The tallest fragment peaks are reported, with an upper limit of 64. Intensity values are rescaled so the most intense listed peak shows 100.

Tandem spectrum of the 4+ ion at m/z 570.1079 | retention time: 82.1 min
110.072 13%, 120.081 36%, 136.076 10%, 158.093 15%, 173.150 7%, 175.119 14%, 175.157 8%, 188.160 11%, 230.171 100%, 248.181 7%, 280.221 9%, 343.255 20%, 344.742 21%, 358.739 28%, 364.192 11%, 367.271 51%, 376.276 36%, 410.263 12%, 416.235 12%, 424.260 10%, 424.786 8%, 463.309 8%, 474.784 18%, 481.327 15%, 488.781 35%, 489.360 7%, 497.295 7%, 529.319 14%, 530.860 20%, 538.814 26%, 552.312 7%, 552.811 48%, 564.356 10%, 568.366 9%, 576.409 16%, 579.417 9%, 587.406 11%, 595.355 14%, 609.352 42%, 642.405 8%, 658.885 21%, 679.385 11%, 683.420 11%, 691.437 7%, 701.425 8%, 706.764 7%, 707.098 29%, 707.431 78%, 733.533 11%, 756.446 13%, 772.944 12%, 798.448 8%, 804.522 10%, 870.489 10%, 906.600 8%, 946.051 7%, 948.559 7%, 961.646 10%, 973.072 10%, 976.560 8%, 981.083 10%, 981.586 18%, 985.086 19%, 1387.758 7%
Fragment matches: 376.28 = y1 +K(tmt), 733.53 = y2 +K(tmt), 367.27 = y2++, 424.79 = y3++ +D, 961.65 = y4 +L, 481.33 = y4++, 530.86 = y5++ +V, 587.41 = y6++ +L, 358.74 = b2++ +(tmt)-K(tmt)E, 424.26 = b3++ +M, 976.56 = b4 +E, 488.78 = b4++, 552.81 = b5++ +Q, 609.35 = b6++ +L, 658.89 = b7++ +V, 772.94 = b9++ +LD, 948.56 = a4, 230.17 = cleaved tag
Putative IDs:
#1 (tmt)-K(tmt)EMEQLVLDK(tmt)K(tmt), 0.99
PTMs: a TMT 6/10/11-plex tag on the N-terminus, a TMT 6/10/11-plex tag on K1, a TMT 6/10/11-plex tag on K10 and a TMT 6/10/11-plex tag on K11
Error: +3.3 ppm
Explained intensity: 43%
Protein: Synapse-associated protein 1 (SYAP1, Q96A49)
Protein positions: 292-302
Measured neutral mass: 2276.402 Da
Order not shown by the fragments: K1-E2

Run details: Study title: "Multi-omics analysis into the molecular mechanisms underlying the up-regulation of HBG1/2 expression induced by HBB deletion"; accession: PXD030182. In terms of species, the sample is from Homo sapiens. The study asks how homozygous knockout of HBB in the human erythroid progenitor cell line HUDEP2 leads to up-regulation of HBG1/2 (fetal globin). Wild-type and HBB-knockout cells (three biological replicates each) were compared by ATAC-seq, RNA-seq, TMT-labelled proteomics and TiO2-enriched phosphoproteomics. Conditions of this sample: strain: HUDEP2; material: cells; mixed conditions: wild type and HBB knockout. Protein cleavage by trypsin. Instrument: LTQ Orbitrap; fragmentation: HCD.